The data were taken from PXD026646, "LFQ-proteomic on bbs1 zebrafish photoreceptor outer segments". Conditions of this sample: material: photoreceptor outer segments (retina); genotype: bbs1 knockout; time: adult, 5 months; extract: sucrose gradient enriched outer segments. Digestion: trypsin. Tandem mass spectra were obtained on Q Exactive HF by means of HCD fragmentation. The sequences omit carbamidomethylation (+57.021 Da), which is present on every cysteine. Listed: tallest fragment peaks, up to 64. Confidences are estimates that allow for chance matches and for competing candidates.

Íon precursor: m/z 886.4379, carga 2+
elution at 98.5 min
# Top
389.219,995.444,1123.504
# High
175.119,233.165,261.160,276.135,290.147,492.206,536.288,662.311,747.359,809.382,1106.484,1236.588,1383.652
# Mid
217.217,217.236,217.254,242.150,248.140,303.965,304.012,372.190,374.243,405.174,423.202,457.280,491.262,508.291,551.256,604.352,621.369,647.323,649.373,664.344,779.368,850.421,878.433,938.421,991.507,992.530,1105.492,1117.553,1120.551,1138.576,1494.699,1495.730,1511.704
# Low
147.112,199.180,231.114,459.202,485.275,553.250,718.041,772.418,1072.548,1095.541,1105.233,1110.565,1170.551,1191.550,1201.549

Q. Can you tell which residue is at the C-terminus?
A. Arginine (R).

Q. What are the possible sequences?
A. IFQFLQGEFGLSDDR
Estimated probability: 0.99

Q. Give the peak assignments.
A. 175.12 y1; 233.17 a2; 242.15 internal LQ; 248.14 internal FQ-CO; 261.16 b2; 276.14 internal FQ; 290.15 y2; 372.19 b3-NH3; 389.22 b3; 405.17 y3; 423.20 internal FQF; 492.21 y4; 508.29 a4; 536.29 b4; 553.25 y10-H2O²⁺; 649.37 b5; 662.31 y6; 747.36 y13-H2O²⁺; 809.38 y7; 938.42 y8; 995.44 y9; 1105.49 y10-H2O; 1106.48 y10-NH3; 1110.57 b9; 1123.50 y10; 1236.59 y11; 1383.65 y12; 1494.70 y13-NH3; 1511.70 y13

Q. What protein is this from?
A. D-dopachrome decarboxylase (ddt, Q6IQL4), residues 81 to 95.

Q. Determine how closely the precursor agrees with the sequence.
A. Compared with the calculated m/z (886.4361), the error amounts to +2.0 ppm.

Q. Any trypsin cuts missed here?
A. Count: 0.